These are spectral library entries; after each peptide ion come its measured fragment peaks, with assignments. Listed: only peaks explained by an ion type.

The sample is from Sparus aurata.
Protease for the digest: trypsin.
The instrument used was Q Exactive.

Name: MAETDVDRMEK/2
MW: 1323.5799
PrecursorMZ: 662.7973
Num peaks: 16
102.055 27 imm(E)
104.053 34 imm(M)
129.102 100 y1-18
130.086 32 y1-17
147.113 46 y1
175.089 59 a2
203.084 43 b2
332.126 20 b3
552.750 17 y9-18^2
563.297 18 y4
597.277 16 y10^2
597.778 20 y10^2 isotope
777.391 32 y6
892.417 17 y7
993.466 19 y8
1122.505 20 y9
Posterior probability: 99%

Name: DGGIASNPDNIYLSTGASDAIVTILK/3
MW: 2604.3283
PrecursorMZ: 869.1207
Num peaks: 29
228.133 45 internal GGI
230.076 98 b3
242.149 51 internal GIA
260.195 34 y2
315.164 62 a4
327.128 47 internal NPD
343.159 54 b4
346.174 57 internal YLS-18
364.185 28 internal YLS
414.196 27 b5
440.212 38 internal PDNI
474.327 60 y4
573.396 41 y5
603.273 22 internal PDNIY
686.478 26 y6
712.324 23 b8
757.512 23 y7
863.443 92 parent-17^3
872.539 47 y8
941.391 21 b10
959.574 72 y9
1030.611 39 y10
1037.457 25 b11-17
1054.473 93 b11
1087.632 100 y11
1188.678 36 y12
1217.531 25 b12
1275.712 72 y13
1388.797 23 y14
Posterior probability: 99%

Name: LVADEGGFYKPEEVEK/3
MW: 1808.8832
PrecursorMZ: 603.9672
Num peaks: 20
129.102 42 y1-18
130.086 18 y1-17
136.075 35 imm(Y)
147.112 30 y1
185.164 100 a2
213.159 30 b2
258.143 18 y2-18
262.117 6 internal GGF
276.154 15 y2
356.144 6 internal PEE
375.222 7 y3
455.210 6 internal PEEV
504.263 6 y4
641.816 12 y11^2
706.335 13 y12^2
730.358 38 y6
763.850 12 y13^2
799.367 42 y14^2
858.453 13 y7
1021.514 11 y8
Posterior probability: 99%

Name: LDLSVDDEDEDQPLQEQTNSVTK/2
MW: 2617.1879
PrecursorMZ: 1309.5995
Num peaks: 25
187.105 7 internal SV
201.122 7 a2
229.117 13 b2
248.159 10 y2
342.201 10 b3
411.222 24 b4-18
415.216 11 internal DLSV
429.234 9 b4
434.260 7 y4
548.303 18 y5
649.348 25 y6
777.408 22 y7
869.391 8 b8-18
906.449 30 y8
1034.510 21 y9
1227.624 11 y11-17
1244.640 100 y11
1355.669 9 y12-17
1372.695 18 y12
1374.550 10 b12
1487.720 17 y13
1616.777 12 y14
1731.796 15 y15
2090.891 16 y18
2091.886 25 y18 isotope
Posterior probability: 99%